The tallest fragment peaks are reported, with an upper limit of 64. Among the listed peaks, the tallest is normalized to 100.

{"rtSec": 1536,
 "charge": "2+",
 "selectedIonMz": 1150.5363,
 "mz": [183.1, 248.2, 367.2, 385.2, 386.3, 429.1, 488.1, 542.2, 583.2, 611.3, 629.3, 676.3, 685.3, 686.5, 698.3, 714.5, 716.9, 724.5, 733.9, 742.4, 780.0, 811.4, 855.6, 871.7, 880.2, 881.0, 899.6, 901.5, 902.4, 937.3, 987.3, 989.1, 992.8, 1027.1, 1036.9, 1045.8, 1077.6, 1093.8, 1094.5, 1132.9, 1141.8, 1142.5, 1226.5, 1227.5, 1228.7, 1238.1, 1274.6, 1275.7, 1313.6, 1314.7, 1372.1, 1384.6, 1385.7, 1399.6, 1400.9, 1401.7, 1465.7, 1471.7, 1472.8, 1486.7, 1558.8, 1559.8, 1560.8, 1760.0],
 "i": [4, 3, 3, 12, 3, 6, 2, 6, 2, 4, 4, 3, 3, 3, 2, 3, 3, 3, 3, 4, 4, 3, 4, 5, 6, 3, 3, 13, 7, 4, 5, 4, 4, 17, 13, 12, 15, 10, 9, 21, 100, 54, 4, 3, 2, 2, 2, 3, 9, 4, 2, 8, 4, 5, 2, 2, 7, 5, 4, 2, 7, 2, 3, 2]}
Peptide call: LPSEDSLSSASTSHSENSVHTK, very strong
Modified residues: none
Intensity explained: 75%
Bond coverage: 15 of 21
Residues whose order the peaks leave open: S3-D5, T12-H14, N17-V19
Assigned peaks:
* 183.1 = a2
* 248.2 = y2
* 367.2 = y3-H2O
* 385.2 = y3
* 386.3 = y3 M+1
* 542.2 = b5
* 611.3 = b6-H2O
* 629.3 = b6
* 685.3 = y6
* 714.5 = a7
* 724.5 = b7-H2O
* 742.4 = b7
* 780.0 = y15^2
* 811.4 = b8-H2O
* 901.5 = y8
* 902.4 = y8 M+1
* 987.3 = b10
* 1027.1 = b20^2
* 1036.9 = y20-H2O^2 or y20-NH3^2
* 1045.8 = y20^2
* 1077.6 = b21^2
* 1093.8 = y21^2
* 1141.8 = precursor-H2O^2
* 1142.5 = precursor-NH3^2
* 1226.5 = y11
* 1227.5 = y11 M+1
* 1313.6 = y12
* 1314.7 = y12 M+1
* 1384.6 = y13
* 1385.7 = y13 M+1
* 1399.6 = b14
* 1471.7 = y14
* 1472.8 = y14 M+1
* 1486.7 = b15
* 1558.8 = y15
* 1559.8 = y15 M+1

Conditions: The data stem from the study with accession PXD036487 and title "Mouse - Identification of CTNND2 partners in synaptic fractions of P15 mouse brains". Sample origin: Mus musculus. Brain subcellular fractionation gave CHAPS-solubilised synaptic membranes; co-IP used anti-CTNND2 or IgG cross-linked to protein G magnetic beads; on-bead trypsin/LysC digestion; C18 StageTip desalting; LC-MS/MS on an Orbitrap Fusion. Sample details: strain: Swiss; material: brain synaptic membrane fraction; time: postnatal day 15. Digestion protease: trypsin. The spectra come from Orbitrap Fusion, and fragmentation was by HCD. Low-resolution MS/MS; allow 0.5 m/z on fragment masses.